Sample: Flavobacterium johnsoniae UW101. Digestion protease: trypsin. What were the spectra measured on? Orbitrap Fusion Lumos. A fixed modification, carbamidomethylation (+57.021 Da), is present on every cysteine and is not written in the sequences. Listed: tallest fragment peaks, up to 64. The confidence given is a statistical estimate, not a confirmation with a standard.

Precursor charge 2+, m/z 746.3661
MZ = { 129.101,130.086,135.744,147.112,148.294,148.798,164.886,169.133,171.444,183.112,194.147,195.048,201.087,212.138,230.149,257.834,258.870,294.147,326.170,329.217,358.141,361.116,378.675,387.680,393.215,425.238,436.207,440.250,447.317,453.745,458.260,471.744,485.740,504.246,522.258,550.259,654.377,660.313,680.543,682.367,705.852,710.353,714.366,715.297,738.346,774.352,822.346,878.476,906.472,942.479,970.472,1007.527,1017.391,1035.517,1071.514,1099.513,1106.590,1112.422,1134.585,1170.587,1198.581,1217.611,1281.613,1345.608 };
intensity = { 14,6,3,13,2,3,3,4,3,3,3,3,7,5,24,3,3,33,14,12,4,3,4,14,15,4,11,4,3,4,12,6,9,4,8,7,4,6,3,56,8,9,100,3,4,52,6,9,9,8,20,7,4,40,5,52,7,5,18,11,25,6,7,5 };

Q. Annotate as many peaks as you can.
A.
y1 +K	147.11
y2 +M(ox)	294.15
y3 +V	393.22
y4 +E	522.26
b5	660.31
b6 +N	774.35
b6++	387.68
b7++ +P	436.21
b8 +V	970.47
b8++	485.74
b9 +E	1099.51
b9++	550.26
b10 +V	1198.58
b11 +M(ox)	1345.61
y1-H2O	129.10
y1-NH3	130.09
y2-CH4SO	230.15
y3-CH4SO	329.22
y4-CH4SO	458.26
y4-H2O	504.25
y6-CH4SO	654.38
b6-CH4SO	710.35
b6-H2O++	378.68
b8-CH4SO	906.47
b9-CH4SO	1035.52
b10-CH4SO	1134.59
b11-CH4SO	1281.61
a8	942.48
a9	1071.51
a10	1170.59
precursor-CH4SO++	714.37
int PVE	326.17
int PVEV	425.24

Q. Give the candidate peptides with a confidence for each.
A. RIM(ox)NENPVEVM(ox)K - almost certain, 99%

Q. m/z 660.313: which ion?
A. Peak at m/z 660.313, assigned b5: the first 5 residues (RIMNE), charge 1+.